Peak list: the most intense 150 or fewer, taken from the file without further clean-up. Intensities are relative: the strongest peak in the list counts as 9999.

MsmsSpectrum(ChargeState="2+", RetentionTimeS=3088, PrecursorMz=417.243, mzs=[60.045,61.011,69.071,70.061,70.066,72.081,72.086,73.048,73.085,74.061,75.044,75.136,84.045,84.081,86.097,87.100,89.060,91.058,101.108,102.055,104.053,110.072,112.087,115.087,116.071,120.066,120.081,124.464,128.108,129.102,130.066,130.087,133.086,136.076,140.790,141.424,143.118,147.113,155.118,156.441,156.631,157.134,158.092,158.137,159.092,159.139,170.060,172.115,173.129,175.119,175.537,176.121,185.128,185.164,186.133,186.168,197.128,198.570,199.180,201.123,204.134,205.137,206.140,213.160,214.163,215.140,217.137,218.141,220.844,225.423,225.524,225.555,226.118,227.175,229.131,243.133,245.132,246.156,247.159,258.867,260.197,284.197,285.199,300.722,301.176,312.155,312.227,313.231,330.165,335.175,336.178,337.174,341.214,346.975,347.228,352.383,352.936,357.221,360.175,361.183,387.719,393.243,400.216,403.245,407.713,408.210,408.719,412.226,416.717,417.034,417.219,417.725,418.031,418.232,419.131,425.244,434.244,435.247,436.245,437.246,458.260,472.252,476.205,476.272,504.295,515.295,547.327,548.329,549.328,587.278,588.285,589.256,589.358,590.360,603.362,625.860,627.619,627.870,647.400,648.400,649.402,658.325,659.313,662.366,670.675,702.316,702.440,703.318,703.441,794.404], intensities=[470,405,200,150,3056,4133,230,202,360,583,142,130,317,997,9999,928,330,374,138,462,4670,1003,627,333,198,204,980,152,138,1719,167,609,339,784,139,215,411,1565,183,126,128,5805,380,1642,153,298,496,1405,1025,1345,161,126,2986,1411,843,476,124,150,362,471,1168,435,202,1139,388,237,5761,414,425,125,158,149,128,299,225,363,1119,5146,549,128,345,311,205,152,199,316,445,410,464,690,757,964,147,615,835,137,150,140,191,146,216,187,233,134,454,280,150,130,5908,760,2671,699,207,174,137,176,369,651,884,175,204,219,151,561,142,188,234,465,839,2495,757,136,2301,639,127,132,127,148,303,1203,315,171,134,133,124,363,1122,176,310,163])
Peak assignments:
ion	m/z
Imm-S	60.05
Imm-E-H2O	84.05
Imm-K-NH3	84.08
Imm-L/I	86.10
Imm-L/I isotope	87.10
Imm-K	101.11
Imm-E	102.06
Imm-M	104.05
y1-H2O	129.10
y1-NH3	130.09
y1	147.11
a2	217.14
a2 isotope	218.14
b2	245.13
y2	260.20
int(LES-H2O)	312.16
int(LES)	330.17
y3	347.23
y4-H2O	458.26
y4	476.27
y5	589.36
y5 isotope	590.36
y6	702.44
y6 isotope	703.44
Candidates, best first:
1) MLLESLK, 99%
Modifications: none; Formula: C37H68N8O11S; Calculated mass: 832.4728 Da; Explained intensity: 32%; Bond coverage: 6 of 6; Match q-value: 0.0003; Protein match: F-box only protein 30 (FBXO30, Q8TB52); Measured neutral mass: 832.471 Da

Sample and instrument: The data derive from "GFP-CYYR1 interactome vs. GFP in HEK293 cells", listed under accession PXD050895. In terms of species, the sample is from Homo sapiens. The sample: strain: HEK293; material: cell lysate; extract: GFP-Trap affinity pull-down. The protease here was trypsin. Instrument and fragmentation method: Q Exactive HF-X, HCD.